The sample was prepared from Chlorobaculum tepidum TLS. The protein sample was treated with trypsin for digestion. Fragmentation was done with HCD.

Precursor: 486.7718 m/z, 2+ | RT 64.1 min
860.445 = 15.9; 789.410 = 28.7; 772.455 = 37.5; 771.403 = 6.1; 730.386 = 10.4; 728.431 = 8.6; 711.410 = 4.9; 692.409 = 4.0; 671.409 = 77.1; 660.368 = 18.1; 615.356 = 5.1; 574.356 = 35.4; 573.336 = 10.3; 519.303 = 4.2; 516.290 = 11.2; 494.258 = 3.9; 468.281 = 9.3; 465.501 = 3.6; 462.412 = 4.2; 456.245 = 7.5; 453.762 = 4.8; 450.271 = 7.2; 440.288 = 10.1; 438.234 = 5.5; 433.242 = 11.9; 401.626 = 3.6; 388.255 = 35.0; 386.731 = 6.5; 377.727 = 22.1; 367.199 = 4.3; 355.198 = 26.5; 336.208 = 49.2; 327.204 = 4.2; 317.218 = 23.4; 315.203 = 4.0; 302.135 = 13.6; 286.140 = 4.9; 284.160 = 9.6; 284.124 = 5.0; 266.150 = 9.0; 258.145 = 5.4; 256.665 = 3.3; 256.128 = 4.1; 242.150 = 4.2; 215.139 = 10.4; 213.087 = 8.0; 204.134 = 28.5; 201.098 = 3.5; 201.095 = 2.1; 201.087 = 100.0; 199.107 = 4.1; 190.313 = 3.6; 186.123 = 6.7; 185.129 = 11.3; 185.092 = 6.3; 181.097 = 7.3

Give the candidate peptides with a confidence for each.
AETPSVALGK
P(correct): 99%
Close rivals: none in contention

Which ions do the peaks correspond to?
| m/z | ion |
|---|---|
| 181.097 | int TP-18 |
| 185.092 | int PS |
| 185.129 | int AL |
| 186.123 | y2-18 |
| 199.107 | int TP |
| 201.087 | b2 |
| 204.134 | y2 |
| 242.150 | int ALG |
| 258.145 | int SVA |
| 266.150 | int PSV-18 |
| 284.124 | b3-18 |
| 284.160 | int PSV |
| 286.140 | int TPS |
| 302.135 | b3 |
| 317.218 | y3 |
| 327.204 | y7-18^2+ |
| 336.208 | y7^2+ |
| 355.198 | int PSVA |
| 377.727 | y8-18^2+ |
| 386.731 | y8^2+ |
| 388.255 | y4 |
| 468.281 | int PSVAL |
| 574.356 | y6 |
| 671.409 | y7 |
| 772.455 | y8 |

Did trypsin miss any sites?
No.